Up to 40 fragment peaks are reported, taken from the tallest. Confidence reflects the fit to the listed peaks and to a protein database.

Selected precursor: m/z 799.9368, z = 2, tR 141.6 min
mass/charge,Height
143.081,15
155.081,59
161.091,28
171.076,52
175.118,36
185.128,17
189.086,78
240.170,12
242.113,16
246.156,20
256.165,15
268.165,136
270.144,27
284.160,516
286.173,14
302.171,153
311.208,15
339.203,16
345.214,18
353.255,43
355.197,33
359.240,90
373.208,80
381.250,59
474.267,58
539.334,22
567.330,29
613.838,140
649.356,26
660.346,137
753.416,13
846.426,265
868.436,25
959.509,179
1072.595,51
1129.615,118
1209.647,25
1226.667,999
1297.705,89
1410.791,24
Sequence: STLAPGLLWWDLAR - secure, 99%
Modifications: none | Formula: C76H115N19O19 | Monoisotopic mass: 1597.8617 Da | Intensity explained: 94% | Cleavages seen: 12 of 13 | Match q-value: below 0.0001 | Protein match: Sodium/iodide cotransporter (SLC5A5, Q92911) | Protein positions: 556-569 | Measured neutral mass: 1597.859 Da
Explained peaks:
y1: 175.118
y2: 246.156
y3: 359.240
y4: 474.267
y5: 660.346
y6: 846.426
y7: 959.509
y8: 1072.595
y9: 1129.615
y10: 1226.667
y10 2+: 613.838
y11: 1297.705
y11 2+: 649.356
y12: 1410.791
b2: 189.086
b3: 302.171
b4: 373.208
y10-NH3: 1209.647
b2-H2O: 171.076
b3-H2O: 284.160
b4-H2O: 355.197
a2: 161.091
a4: 345.214
internal-PG: 155.081
internal-LA: 185.128
internal-PGL: 268.165
internal-LAPG: 339.203
internal-PGLL: 381.250
internal-PGLLW: 567.330

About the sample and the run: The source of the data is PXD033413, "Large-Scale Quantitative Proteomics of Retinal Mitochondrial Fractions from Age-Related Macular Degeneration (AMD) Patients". Derived from Homo sapiens. Sample details: material: retinal pigment epithelium, organelle-enriched fraction; clinical group: no AMD (Minnesota Grading System stage 1). Digestion of the proteins employed trypsin. Acquired on Orbitrap Fusion Lumos.